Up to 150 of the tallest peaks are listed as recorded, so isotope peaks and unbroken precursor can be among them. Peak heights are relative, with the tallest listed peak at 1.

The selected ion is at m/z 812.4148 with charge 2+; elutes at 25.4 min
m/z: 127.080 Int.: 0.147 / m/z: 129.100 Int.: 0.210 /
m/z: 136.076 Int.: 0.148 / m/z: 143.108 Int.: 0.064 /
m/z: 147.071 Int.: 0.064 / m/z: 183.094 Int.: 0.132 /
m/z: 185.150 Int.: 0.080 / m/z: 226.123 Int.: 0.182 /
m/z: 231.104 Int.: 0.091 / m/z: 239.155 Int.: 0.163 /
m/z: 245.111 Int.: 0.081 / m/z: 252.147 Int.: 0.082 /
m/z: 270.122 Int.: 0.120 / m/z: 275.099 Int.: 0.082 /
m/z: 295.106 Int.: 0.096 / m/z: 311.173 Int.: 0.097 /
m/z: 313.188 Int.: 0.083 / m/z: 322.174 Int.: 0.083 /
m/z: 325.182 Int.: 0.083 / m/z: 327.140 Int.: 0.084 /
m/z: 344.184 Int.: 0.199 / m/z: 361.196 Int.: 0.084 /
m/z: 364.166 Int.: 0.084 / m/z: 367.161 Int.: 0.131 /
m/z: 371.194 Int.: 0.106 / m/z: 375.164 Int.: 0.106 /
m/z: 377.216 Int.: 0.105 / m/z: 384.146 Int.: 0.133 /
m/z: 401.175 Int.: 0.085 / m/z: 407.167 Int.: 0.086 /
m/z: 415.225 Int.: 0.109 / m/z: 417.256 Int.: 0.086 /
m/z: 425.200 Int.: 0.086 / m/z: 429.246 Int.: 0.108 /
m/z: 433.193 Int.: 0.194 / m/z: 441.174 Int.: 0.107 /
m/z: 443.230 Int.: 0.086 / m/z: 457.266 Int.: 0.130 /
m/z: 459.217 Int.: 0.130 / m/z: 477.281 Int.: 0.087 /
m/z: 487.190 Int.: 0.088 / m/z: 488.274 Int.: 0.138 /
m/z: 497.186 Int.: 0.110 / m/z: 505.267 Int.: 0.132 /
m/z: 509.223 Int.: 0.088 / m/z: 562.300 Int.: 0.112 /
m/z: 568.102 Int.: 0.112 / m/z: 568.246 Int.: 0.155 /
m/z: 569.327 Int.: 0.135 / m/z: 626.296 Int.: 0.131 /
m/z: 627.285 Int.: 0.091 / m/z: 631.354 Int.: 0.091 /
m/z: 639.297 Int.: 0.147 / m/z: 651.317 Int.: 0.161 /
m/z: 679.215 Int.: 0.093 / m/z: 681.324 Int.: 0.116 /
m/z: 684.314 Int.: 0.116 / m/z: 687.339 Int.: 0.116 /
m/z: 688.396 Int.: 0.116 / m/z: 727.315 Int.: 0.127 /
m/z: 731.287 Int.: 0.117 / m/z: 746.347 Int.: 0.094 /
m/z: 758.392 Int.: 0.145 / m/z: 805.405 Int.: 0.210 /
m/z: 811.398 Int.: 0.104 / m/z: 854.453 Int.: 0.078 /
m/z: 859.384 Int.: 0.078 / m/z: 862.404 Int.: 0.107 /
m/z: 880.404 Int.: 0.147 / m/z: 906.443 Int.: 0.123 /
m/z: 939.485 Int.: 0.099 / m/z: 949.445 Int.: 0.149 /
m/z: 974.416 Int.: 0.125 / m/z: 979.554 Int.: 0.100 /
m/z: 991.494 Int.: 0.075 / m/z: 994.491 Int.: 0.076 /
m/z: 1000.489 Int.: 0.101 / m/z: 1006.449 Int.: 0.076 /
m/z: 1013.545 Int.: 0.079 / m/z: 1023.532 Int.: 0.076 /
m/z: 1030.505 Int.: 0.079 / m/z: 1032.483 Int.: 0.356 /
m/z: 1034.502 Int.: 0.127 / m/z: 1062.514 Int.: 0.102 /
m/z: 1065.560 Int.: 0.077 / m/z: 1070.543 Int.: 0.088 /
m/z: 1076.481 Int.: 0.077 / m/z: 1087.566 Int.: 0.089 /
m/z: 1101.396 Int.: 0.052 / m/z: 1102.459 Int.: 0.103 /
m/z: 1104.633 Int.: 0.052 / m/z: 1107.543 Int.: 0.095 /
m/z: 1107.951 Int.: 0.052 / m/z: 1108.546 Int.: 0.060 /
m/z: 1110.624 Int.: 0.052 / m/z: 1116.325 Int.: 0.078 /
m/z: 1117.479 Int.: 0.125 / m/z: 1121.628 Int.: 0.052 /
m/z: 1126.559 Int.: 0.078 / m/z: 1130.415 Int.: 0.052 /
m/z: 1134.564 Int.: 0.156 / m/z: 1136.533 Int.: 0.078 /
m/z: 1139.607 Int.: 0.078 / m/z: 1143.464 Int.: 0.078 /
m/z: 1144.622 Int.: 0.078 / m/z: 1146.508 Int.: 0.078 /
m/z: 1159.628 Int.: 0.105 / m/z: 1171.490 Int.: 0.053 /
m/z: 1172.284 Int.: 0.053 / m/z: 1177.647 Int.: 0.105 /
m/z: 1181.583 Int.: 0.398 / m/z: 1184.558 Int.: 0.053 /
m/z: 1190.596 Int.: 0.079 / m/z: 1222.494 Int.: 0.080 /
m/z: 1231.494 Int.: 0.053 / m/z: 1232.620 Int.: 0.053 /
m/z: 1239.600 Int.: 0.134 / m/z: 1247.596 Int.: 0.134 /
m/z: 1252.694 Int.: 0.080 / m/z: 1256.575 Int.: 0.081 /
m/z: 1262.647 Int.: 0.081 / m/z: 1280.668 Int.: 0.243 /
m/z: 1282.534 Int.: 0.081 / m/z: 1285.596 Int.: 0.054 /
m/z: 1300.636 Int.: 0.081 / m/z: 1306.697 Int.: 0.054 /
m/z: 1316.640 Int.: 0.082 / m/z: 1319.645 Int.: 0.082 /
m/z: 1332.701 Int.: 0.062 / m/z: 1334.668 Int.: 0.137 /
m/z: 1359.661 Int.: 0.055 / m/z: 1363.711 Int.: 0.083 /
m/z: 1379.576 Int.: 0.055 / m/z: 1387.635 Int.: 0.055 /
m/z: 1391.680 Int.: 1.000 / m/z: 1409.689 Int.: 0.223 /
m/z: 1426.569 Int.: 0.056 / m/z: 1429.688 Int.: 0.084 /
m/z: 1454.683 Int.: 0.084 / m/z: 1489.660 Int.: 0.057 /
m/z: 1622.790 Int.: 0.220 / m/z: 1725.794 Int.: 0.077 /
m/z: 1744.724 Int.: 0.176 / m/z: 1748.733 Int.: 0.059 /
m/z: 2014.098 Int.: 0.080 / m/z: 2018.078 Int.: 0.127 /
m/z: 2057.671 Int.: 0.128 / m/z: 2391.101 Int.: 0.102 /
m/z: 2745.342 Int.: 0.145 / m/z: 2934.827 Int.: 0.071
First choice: ITEVFSDRADLSGIT, 99%
Monoisotopic mass: 1622.8152 Da | Precursor error: -0.1 ppm | Cleavages seen: 7 of 14 | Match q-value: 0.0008 | Order not shown by the fragments: I1-T2, S6-D10, L11-S12, I14-T15
Peak assignments:
  344.184 b3
  687.339 b13-18^2
  1034.502 y10
  1134.564 b10
  1181.583 y11
  1262.647 y12-18
  1280.668 y12
  1316.640 b12-18
  1334.668 b12
  1391.680 b13
  1409.689 y13

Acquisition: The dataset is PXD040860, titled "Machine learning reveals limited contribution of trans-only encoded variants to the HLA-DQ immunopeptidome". Taxon: Homo sapiens. Sample details: run type: fraction series; strain: IHW09052; material: HLA-homozygous B lymphoblastoid cells; medium: RPMI with 15% fetal bovine serum and sodium pyruvate; extract: HLA-DQ-bound peptides (SPVL3 antibody affinity eluate); fraction: RP-HPLC fraction 22. The peptides were measured without protease digestion. Instrument: TripleTOF 5600.